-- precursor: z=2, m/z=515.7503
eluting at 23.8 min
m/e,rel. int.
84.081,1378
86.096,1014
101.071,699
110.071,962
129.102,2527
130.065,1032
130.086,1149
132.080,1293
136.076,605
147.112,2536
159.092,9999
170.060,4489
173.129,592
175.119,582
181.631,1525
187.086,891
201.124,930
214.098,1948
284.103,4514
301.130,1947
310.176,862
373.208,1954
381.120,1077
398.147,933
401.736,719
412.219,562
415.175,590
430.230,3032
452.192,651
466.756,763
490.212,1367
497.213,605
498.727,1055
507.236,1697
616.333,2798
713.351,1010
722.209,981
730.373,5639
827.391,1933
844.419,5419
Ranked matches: {"WNNVSGPEK": 0.99}
Monoisotopic mass: 1029.4880 Da; Share of listed intensity explained: 68%; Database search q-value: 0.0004; Measured neutral mass: 1029.486 Da
Labelled peaks:
imm K-NH3	84.081
y1-H2O	129.102
y1-NH3	130.086
y1	147.112
imm W	159.092
b2-NH3	284.103
b2	301.130
y3	373.208
b3-NH3	398.147
y4-H2O	412.219
b3	415.175
y4	430.230
b4-NH3	497.213
precursor-NH3^2	507.236
y6	616.333
y7-NH3	713.351
y7	730.373
y8-NH3	827.391
y8	844.419

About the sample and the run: Sample from Arabidopsis thaliana. Conditions of this sample: genotype: DCS3 overexpression (HA tag); treatment: immunoprecipitation bait DCS3 (HA tag). Protease: trypsin. The fragmentation method was HCD, and the measurements were made on Orbitrap Fusion.